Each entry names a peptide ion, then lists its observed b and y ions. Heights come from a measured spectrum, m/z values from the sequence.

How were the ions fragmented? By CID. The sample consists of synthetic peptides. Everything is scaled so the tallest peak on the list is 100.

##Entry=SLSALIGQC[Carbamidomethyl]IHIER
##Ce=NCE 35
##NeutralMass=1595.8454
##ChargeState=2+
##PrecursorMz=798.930
# MZ;INTENSITY;Ion
288.155;1;b_3
304.162;5;y_2
359.193;3;b_4
417.246;8;y_3
472.277;9;b_5
478.243;1;y_7++
506.753;3;y_8++
554.305;25;y_4
563.295;6;y_9++
585.361;4;b_6
619.837;7;y_10++
642.382;1;b_7
647.353;1;b_12++
655.356;5;y_11++
667.389;7;y_5
698.872;18;y_12++
755.414;1;y_13++
770.441;2;b_8
827.419;17;y_6
930.471;2;b_9
955.478;14;y_7
1012.499;100;y_8
1043.555;2;b_10
1125.583;34;y_9
1180.614;8;b_11
1238.667;6;y_10
1293.698;8;b_12
1309.704;1;y_11
1396.737;2;y_12
1422.741;5;b_13

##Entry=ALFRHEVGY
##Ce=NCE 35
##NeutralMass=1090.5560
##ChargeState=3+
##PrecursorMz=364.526
# MZ;INTENSITY;Ion
182.081;7;y_1
185.128;4;b_2
239.103;3;y_2
244.653;1;b_4++
302.640;1;y_5++
313.182;1;b_5++
332.197;1;b_3
338.171;1;y_3
377.703;2;b_6++
380.690;1;y_6++
427.238;12;b_7++
455.748;100;b_8++
467.214;1;y_4
488.298;1;b_4
510.767;4;y_8++
604.273;1;y_5
625.357;1;b_5
754.399;1;b_6
760.374;1;y_6
907.442;1;y_7

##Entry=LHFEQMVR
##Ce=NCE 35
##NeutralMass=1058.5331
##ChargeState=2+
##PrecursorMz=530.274
# MZ;INTENSITY;Ion
175.119;3;y_1
251.150;40;b_2
264.134;1;b_4++
267.147;1;y_4++
274.187;1;y_2
328.164;1;b_5++
398.219;11;b_3
405.202;2;y_6++
405.228;2;y_3
443.218;1;b_7++
473.732;36;y_7++
533.286;1;y_4
655.320;2;b_5
662.329;14;y_5
786.360;1;b_6
809.397;100;y_6
885.429;5;b_7
946.456;1;y_7

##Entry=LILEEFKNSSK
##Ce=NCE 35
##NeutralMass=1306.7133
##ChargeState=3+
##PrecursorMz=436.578
# MZ;INTENSITY;Ion
147.113;1;y_1
218.114;1;y_4++
227.175;9;b_2
234.145;1;y_2
321.177;1;y_3
340.259;1;b_3
355.695;3;y_6++
420.217;1;y_7++
469.302;1;b_4
484.738;2;y_8++
541.280;100;y_9++
563.315;1;y_5
581.311;1;b_10++
597.822;10;y_10++
598.345;10;b_5
710.383;1;y_6
745.413;1;b_6
839.426;1;y_7
873.508;1;b_7
968.468;1;y_8

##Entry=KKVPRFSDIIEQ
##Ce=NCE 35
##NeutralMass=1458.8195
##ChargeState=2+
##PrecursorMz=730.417
# MZ;INTENSITY;Ion
257.197;2;b_2
276.119;3;y_2
356.266;5;b_3
389.203;2;y_3
422.264;1;b_7++
453.318;1;b_4
479.777;2;b_8++
502.287;3;y_4
504.261;1;y_8++
536.319;5;b_9++
552.788;1;y_9++
592.861;15;b_10++
602.322;1;y_10++
609.419;2;b_5
617.314;1;y_5
657.382;100;b_11++
666.370;15;y_11++
756.488;1;b_6
843.520;1;b_7
851.415;1;y_7
958.547;18;b_8
1007.516;1;y_8
1071.631;12;b_9
1104.568;30;y_9
1184.715;25;b_10
1203.637;12;y_10
1313.758;12;b_11
1331.732;3;y_11

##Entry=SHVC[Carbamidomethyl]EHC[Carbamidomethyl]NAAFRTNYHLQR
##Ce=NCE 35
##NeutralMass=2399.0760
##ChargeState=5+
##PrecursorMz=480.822
# MZ;INTENSITY;Ion
152.092;4;y_2++
175.119;7;y_1
185.112;2;y_4+++
208.634;27;y_3++
225.098;92;b_2
239.466;2;y_5+++
250.771;1;b_6+++
277.164;11;y_4++
277.480;11;y_6+++
303.178;32;y_2
304.115;3;b_7+++
307.124;2;b_5++
311.163;3;y_7+++
324.167;18;b_3
342.129;1;b_8+++
358.696;7;y_5++
363.197;5;y_8+++
375.653;23;b_6++
389.487;7;b_10+++
412.220;6;y_9+++
415.717;2;y_6++
416.262;100;y_3
435.899;8;y_10+++
455.668;10;b_7++
459.578;20;y_11+++
484.197;1;b_4
490.544;21;b_12+++
497.592;15;y_12+++
512.690;14;b_8++
524.226;7;b_13+++
548.208;11;b_9++
550.935;95;y_13+++
553.320;19;y_4
562.240;40;b_14+++
583.727;12;b_10++
596.622;33;y_14+++
613.240;17;b_5
616.595;63;b_15+++
617.826;22;y_9++
639.636;17;y_15+++
653.344;51;y_10++
657.261;4;b_11++
662.281;22;b_16+++
688.863;18;y_11++
699.976;3;b_17+++
716.384;3;y_5
735.312;1;b_12++
742.662;1;b_18+++
745.884;8;y_12++
750.299;6;b_6
825.900;6;y_13++
830.427;1;y_6
842.857;22;b_14++
910.329;1;b_7
924.389;18;b_15++
931.474;1;y_7
992.918;1;b_16++

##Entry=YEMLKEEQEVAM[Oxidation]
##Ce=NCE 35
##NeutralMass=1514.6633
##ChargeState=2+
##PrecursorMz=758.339
# MZ;INTENSITY;Ion
237.090;24;y_2
293.113;8;b_2
336.159;8;y_3
424.154;7;b_3
462.213;1;b_7++
465.201;8;y_4
526.242;1;b_8++
537.238;11;b_4
546.766;1;y_9++
590.763;7;b_9++
593.260;12;y_5
612.286;8;y_10++
640.297;11;b_10++
665.333;6;b_5
675.816;17;b_11++
676.807;1;y_11++
722.303;5;y_6
794.375;6;b_6
851.345;11;y_7
923.418;20;b_7
979.440;19;y_8
1051.476;25;b_8
1092.524;7;y_9
1180.519;25;b_9
1223.565;10;y_10
1279.588;100;b_10
1350.625;56;b_11
1352.607;2;y_11

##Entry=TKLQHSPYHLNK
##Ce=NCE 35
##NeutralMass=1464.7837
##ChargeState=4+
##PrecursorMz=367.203
# MZ;INTENSITY;Ion
115.579;1;b_2++
131.081;3;y_2++
147.113;7;y_1
171.104;1;y_4+++
172.121;1;b_3++
187.624;2;y_3++
203.455;1;b_5+++
225.459;7;y_5+++
230.150;13;b_2
232.466;1;b_6+++
236.150;1;b_4++
256.153;6;y_4++
261.156;8;y_2
264.817;1;b_7+++
286.820;3;y_7+++
304.679;23;b_5++
319.171;1;b_8+++
332.507;12;y_8+++
337.685;9;y_5++
343.234;7;b_3
348.195;23;b_6++
374.240;19;y_3
375.193;6;y_9+++
386.211;39;y_6++
396.722;3;b_7++
402.552;4;b_10+++
412.888;100;y_10+++
429.727;59;y_7++
440.567;50;b_11+++
455.586;28;y_11+++
471.293;4;b_4
478.253;16;b_8++
498.257;26;y_8++
511.299;10;y_4
546.783;11;b_9++
562.286;1;y_9++
603.325;2;b_10++
608.352;2;b_5
618.828;1;y_10++
660.346;1;b_11++
674.362;2;y_5
695.383;1;b_6
771.415;3;y_6
858.447;1;y_7
955.500;1;b_8

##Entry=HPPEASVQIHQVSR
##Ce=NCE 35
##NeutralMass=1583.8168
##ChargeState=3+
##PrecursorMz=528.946
# MZ;INTENSITY;Ion
175.119;1;y_1
181.113;1;y_3++
231.111;1;b_4++
235.119;6;b_2
245.143;1;y_4++
262.151;1;y_2
310.145;1;b_6++
313.672;7;y_5++
361.219;2;y_3
370.214;1;y_6++
423.709;1;b_8++
434.243;1;y_7++
480.251;1;b_9++
483.778;100;y_8++
489.278;6;y_4
532.251;1;b_5
548.780;1;b_10++
612.810;1;b_11++
619.283;1;b_6
626.337;6;y_5
627.333;6;y_11++
662.344;2;b_12++
675.860;20;y_12++
705.860;1;b_13++
718.352;1;b_7
724.386;26;y_13++
739.421;3;y_6
846.410;2;b_8
867.480;1;y_7
959.495;1;b_9
966.548;1;y_8
1053.580;1;y_9
1096.553;1;b_10
1124.617;1;y_10
1253.660;1;y_11

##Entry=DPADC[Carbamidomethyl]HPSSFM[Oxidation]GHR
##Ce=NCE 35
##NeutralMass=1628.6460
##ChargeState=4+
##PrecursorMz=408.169
# MZ;INTENSITY;Ion
156.593;1;y_2++
175.119;1;y_1
185.103;10;y_3++
213.087;6;b_2
250.783;1;y_6+++
258.621;2;y_4++
284.124;6;b_3
312.145;21;y_8+++
312.178;21;y_2
332.155;1;y_5++
348.624;3;b_6++
357.831;6;y_9+++
369.199;8;y_3
375.671;2;y_6++
397.150;1;b_7++
411.175;3;y_10+++
419.187;2;y_7++
449.517;32;y_11+++
467.714;19;y_8++
473.196;100;y_12+++
484.182;2;b_9++
485.852;1;b_13+++
505.547;6;y_13+++
516.235;3;y_4
536.243;2;y_9++
557.717;2;b_10++
559.182;1;b_5
616.258;3;y_10++
631.234;1;b_11++
663.303;1;y_5
673.772;1;y_11++
696.241;3;b_6
709.290;1;y_12++
728.274;1;b_13++
750.335;1;y_6
837.367;1;y_7
934.420;1;y_8
967.357;1;b_9
1114.426;1;b_10

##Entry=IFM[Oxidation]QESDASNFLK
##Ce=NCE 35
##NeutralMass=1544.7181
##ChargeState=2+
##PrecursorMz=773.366
# MZ;INTENSITY;Ion
260.197;7;y_2
261.160;6;b_2
340.192;1;y_6++
407.265;11;y_3
408.195;16;b_3
441.222;1;y_8++
505.743;1;y_9++
521.308;22;y_4
536.254;11;b_4
569.772;1;y_10++
608.340;36;y_5
643.290;95;y_11++
665.296;41;b_5
679.377;28;y_6
716.824;60;y_12++
752.328;13;b_6
794.404;29;y_7
867.355;15;b_7
881.436;100;y_8
938.392;15;b_8
1010.479;48;y_9
1025.424;9;b_9
1138.537;58;y_10
1139.467;40;b_10
1285.573;21;y_11
1286.536;28;b_11
1399.620;18;b_12
1432.641;1;y_12

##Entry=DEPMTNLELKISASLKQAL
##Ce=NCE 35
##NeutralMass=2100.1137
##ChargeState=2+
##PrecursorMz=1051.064
# MZ;INTENSITY;Ion
331.198;2;y_3
342.130;2;b_3
459.293;9;y_4
473.170;1;b_4
572.377;5;y_5
574.218;2;b_5
586.287;2;b_10++
586.374;2;y_11++
659.409;8;y_6
686.345;13;b_12++
688.261;2;b_6
707.437;1;y_13++
730.446;6;y_7
764.459;5;y_14++
765.379;3;b_14++
801.345;7;b_7
814.983;8;y_15++
817.478;18;y_8
821.921;1;b_15++
880.503;3;y_16++
929.029;100;y_17++
930.387;42;b_8
930.562;42;y_9
949.998;49;b_17++
985.517;49;b_18++
993.551;43;y_18++
1058.657;8;y_10
1171.566;21;b_10
1171.741;21;y_11
1284.650;22;b_11
1300.783;13;y_12
1371.682;7;b_12
1413.868;6;y_13
1442.720;6;b_13
1527.911;7;y_14
1529.752;4;b_14
1628.958;4;y_15
1642.836;7;b_15
1759.999;1;y_16
1770.931;8;b_16
1857.051;1;y_17
1898.989;1;b_17